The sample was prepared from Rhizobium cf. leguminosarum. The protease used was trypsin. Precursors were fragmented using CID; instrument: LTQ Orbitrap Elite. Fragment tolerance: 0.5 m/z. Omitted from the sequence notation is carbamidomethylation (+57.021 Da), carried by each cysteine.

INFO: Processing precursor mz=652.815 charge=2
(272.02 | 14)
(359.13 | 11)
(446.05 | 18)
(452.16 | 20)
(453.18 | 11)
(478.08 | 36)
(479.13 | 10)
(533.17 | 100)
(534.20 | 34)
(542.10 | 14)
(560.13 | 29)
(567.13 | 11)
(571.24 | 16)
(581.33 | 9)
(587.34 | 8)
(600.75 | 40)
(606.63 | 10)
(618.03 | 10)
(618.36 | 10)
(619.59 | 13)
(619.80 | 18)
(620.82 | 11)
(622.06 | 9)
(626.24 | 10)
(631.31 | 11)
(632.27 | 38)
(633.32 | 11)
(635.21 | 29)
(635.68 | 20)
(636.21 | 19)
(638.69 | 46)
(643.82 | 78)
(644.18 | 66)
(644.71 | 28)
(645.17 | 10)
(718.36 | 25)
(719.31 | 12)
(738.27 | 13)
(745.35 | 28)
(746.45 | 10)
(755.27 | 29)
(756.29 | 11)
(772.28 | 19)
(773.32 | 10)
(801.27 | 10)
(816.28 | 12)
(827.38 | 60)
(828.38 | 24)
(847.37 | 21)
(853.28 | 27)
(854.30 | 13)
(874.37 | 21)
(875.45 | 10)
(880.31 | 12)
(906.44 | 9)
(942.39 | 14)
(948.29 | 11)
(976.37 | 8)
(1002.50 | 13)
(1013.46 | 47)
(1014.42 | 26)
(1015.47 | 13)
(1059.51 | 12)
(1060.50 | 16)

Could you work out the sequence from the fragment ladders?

The precursor, m/z 652.815 with charge state 2+, has neutral mass 1303.615 Da.

y series | from C-terminus | start H2O + H+ (19.018):
y2 272.02: +253.00 = possibly P + R (order not shown)
y3 359.13: +87.11 = S
y4 446.05: +86.92 = S
y5 533.17: +87.12 = S
y6 632.27: +99.10 = V
y7 745.35: +113.08 = L/I
y8 874.37: +129.02 = E
y9 1002.50: +128.13 = K/Q
y10 1059.51: +57.01 = G
From the final y ion to the whole peptide (MH+): 245.11 = possibly M + N (order not shown)

Here is the b series, read from the N-terminus and starting from a proton (1.007):
b(n) 560.13: +559.12 = an unresolved gap
b(n) 772.28: +212.15 = possibly D + P, or L/I + V (order not shown)

From these steps alone: <245.11>G(K/Q)ELVSSS<253.00>. Mass does not tell L from I, so L stands for either.

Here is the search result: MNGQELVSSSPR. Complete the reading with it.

MN accounts for the 245.11 gap (calc. 245.083).
PR accounts for the 253.00 gap (calc. 253.154).
The whole peptide comes to 1303.619 Da, against 1303.615 measured.

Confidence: 0.99
Fragment ions: 272.02 -> y2, 359.13 -> y3, 446.05 -> y4, 533.17 -> y5, 534.20 -> y5 M+1, 542.10 -> b5-H2O, 560.13 -> b5, 587.34 -> y11++, 632.27 -> y6, 633.32 -> y6 M+1, 643.82 -> precursor-H2O++, 745.35 -> y7, 746.45 -> y7 M+1, 755.27 -> b7-NH3, 756.29 -> b7-NH3 M+1, 772.28 -> b7, 773.32 -> b7 M+1, 874.37 -> y8, 875.45 -> y8 M+1, 1002.50 -> y9, 1059.51 -> y10